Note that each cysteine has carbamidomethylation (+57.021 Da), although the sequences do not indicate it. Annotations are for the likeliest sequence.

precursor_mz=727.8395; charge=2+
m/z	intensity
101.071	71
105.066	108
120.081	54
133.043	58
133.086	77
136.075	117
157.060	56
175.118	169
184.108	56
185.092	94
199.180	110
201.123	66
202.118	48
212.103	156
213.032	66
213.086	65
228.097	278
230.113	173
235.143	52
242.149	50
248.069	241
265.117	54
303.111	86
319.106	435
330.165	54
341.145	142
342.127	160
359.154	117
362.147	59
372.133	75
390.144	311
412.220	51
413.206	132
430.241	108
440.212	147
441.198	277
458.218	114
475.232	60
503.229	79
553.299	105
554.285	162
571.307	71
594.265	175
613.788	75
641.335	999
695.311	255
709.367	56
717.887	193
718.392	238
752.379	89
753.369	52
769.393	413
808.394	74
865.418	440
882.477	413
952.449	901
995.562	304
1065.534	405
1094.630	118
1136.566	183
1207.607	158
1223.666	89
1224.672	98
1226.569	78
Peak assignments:
175.118 y1+
594.265 y5+
695.311 y6+
808.394 y7+
865.418 y8+
952.449 y9+
1065.534 y10+
1136.566 y11+
1207.607 y12+
248.069 b2+
319.106 b3+
390.144 b4+
503.229 b5+
372.133 b4-H2O+
362.147 a4+
475.232 a5+
303.111 internal CAA
133.043 C(cam) immonium
Proposed sequence: SCAALSGLTGCTTR (99%)
Modifications: only the fixed ones
Formula: C56H99N19O22S2
Precursor mass error: -0.6 ppm
Protein match: IgGFc-binding protein (FCGBP, Q9Y6R7)
Location: 5137-5150

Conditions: Organism: Homo sapiens. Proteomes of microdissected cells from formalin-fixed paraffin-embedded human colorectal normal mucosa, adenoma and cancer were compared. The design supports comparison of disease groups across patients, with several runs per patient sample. MS/MS fragmentation: HCD.